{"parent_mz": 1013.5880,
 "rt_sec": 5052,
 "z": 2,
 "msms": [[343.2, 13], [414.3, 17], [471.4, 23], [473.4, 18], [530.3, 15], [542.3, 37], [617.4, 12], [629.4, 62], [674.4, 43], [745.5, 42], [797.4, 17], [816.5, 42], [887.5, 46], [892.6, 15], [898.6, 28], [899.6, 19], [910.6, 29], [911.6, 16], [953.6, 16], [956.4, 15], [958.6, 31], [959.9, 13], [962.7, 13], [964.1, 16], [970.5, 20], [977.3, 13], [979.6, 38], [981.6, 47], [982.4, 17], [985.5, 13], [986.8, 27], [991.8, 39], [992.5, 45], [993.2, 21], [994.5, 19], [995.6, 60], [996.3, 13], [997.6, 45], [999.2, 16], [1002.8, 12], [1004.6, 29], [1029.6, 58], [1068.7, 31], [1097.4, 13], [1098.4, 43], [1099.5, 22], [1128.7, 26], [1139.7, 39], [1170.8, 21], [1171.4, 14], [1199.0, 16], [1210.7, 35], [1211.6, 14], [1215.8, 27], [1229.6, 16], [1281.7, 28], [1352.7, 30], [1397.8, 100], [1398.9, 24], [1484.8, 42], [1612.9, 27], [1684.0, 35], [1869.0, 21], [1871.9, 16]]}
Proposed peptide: (+229.16)-LAGASPATVAAAAAGSGPK(+229.16)
Probability correct: 99%
Modifications: a TMT 6/10/11-plex tag on the N-terminus and a TMT 6/10/11-plex tag on K19; Error: -0.5 ppm; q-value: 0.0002; Species: Homo sapiens; Neutral mass: 2025.161 Da; Stretches of unproven order: P6-A7, P18-K19
Ions assigned: 343.2 is b1 | 414.3 is b2 | 471.4 is b3 | 473.4 is y2 | 530.3 is y3 | 542.3 is b4 | 617.4 is y4 | 629.4 is b5 | 674.4 is y5 | 745.5 is y6 | 797.4 is b7 | 816.5 is y7 | 887.5 is y8 | 898.6 is b8 | 899.6 is b8 iso1 | 958.6 is y9 | 979.6 is b9-H2O | 997.6 is b9 | 1004.6 is p-H2O++ | 1029.6 is y10 | 1068.7 is b10 | 1128.7 is y11 | 1139.7 is b11 | 1210.7 is b12 | 1211.6 is b12 iso1 | 1229.6 is y12 | 1281.7 is b13 | 1352.7 is b14 | 1397.8 is y14 | 1398.9 is y14 iso1 | 1484.8 is y15 | 1612.9 is y17 | 1684.0 is y18

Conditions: The sample was prepared from Homo sapiens. Sample conditions: fraction: 17. Digestion of the proteins employed trypsin. Fragmentation by CID; spectra measured on Orbitrap Fusion Lumos. Fragment tolerance: 0.5 m/z.